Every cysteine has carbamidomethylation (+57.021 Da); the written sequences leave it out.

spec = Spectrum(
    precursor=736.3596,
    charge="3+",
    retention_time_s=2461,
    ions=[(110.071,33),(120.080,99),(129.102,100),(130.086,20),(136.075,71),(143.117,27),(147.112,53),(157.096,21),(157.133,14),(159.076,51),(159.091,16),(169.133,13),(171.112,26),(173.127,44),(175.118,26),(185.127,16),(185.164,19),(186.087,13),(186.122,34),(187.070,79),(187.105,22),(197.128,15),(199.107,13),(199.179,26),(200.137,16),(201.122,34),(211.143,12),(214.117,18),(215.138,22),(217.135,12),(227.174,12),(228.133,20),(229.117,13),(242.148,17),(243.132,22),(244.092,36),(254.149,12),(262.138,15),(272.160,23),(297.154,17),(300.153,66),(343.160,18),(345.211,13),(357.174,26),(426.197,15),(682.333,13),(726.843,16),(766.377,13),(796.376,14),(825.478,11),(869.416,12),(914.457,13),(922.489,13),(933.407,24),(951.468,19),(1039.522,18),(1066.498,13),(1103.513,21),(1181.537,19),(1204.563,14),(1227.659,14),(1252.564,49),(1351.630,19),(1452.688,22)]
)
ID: DALLENVTVADDGKIDFEDK
Assignment confidence: 99%
Modified residues: none; Chemical formula: C95H151N23O37; Mass error: -3.2 ppm; Share of listed intensity explained: 42%; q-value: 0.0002; Neutral mass: 2206.057 Da; Residues whose order the peaks leave open: D1-A2, L4-V7, A10-D11, G13-E18
Labelled peaks: y1 at 147.112; y2 at 262.138; y8 at 951.468; y9 at 1066.498; y11 at 1252.564; y12 at 1351.630; y13 at 1452.688; y13++ at 726.843; b2 at 187.070; b3 at 300.153; y1-H2O at 129.102; y1-NH3 at 130.086; a2 at 159.076; a3 at 272.160; int(ENV) at 343.160; int(LEN) at 357.174; imm. F at 120.080

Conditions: Experimental condition: organism: human gut metagenome; material: feces (ex vivo cultured gut microbiota). Protease: trypsin. Data were collected with HCD fragmentation on Orbitrap Exploris 480.